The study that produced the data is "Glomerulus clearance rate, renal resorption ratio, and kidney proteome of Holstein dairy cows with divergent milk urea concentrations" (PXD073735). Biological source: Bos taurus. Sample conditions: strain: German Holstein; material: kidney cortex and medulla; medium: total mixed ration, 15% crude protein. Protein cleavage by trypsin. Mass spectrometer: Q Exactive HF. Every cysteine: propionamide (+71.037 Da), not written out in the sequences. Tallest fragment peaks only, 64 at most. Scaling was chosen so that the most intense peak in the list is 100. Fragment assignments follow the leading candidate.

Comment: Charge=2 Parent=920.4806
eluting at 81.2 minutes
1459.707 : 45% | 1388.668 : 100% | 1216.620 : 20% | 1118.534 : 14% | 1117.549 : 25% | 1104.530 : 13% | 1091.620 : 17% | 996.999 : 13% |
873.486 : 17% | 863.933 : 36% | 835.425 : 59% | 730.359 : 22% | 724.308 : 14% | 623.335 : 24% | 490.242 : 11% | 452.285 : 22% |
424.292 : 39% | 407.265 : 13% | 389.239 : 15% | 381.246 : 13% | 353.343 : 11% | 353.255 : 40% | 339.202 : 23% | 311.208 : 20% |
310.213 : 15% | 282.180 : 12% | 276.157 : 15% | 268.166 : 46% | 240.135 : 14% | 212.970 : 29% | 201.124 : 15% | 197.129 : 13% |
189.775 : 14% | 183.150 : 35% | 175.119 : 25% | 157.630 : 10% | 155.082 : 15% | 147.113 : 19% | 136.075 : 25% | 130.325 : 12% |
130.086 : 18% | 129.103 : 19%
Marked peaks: y1-H2O (129.103), y1-NH3 (130.086), y1 (147.113), int GP (155.082), int LS (201.124), b3 (268.166), y2 (276.157), int PLA (282.180), int GPLA (339.202), a4 (353.255), b4 (381.246), y3 (389.239), a5 (424.292), b5 (452.285), y5 (623.335), y13²⁺ (730.359), y15²⁺ (835.425), y16²⁺ (863.933), y7 (873.486), b11 (1104.530), y9 (1117.549), y10 (1216.620), y12 (1388.668), y13 (1459.707)
Candidate sequences:
#1 LGPLAGDVEDHLSFLEK, 99%
PTMs: none
Molecular formula: C83H130N20O27
Theoretical neutral mass: 1838.9414 Da
Precursor mass error: +2.8 ppm
Bonds covered: 13 of 16
Protein match: Apolipoprotein A-IV (APOA4, Q32PJ2)
Protein positions: 329-345
Taxon: Bos taurus
Neutral mass: 1838.947 Da